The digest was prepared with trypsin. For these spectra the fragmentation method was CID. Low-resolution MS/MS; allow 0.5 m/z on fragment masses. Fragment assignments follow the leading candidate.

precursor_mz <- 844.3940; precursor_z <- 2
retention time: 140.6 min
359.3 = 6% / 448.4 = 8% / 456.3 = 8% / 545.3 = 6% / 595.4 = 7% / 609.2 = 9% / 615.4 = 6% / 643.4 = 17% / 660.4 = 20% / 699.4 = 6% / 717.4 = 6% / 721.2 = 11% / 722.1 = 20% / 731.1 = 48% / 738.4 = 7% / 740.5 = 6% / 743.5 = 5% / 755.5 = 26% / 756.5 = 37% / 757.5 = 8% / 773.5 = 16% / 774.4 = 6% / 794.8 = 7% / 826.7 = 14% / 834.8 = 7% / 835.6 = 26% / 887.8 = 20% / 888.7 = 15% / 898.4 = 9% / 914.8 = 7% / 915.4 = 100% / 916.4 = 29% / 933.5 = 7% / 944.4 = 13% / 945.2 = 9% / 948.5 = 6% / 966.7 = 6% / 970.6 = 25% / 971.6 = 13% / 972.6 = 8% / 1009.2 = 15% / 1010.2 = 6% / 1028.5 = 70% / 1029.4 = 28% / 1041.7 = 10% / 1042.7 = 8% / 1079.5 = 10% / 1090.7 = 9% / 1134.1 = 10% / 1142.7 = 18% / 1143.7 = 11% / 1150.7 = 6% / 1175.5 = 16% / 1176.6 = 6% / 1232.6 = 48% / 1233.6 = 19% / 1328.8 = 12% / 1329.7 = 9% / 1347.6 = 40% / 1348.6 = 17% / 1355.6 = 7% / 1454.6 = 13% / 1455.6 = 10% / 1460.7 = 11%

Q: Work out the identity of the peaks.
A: y7 915.4, y8 1028.5, y12^2 731.1, y10 1232.6, y11 1347.6, b7-NH3 756.5, y8 M+1 1029.4, y6 or b7-H2O 755.5, prec-H2O^2 835.6, b6 660.4, y10 M+1 1233.6, y11 M+1 1348.6, b6-NH3 643.4, b7 773.5, y9 1175.5, b12 1454.6, y12 1460.7, b12 M+1 1455.6, y7-NH3 898.4, b7-NH3 M+1 757.5, b4 456.3, y4 448.4, b11 1355.6, y6-NH3 738.4, y5 595.4, b8 933.5, b7 M+1 774.4, y9 M+1 1176.6

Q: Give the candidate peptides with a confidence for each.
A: LNIDGFIC[Carbamidomethyl]C[Carbamidomethyl]FDVSK
Estimated probability: 99%

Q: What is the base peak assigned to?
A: You are looking at y7 at m/z 915.4, which corresponds to the last 7 residues (CCFDVSK), charge 1+.

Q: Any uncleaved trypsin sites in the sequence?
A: No, none.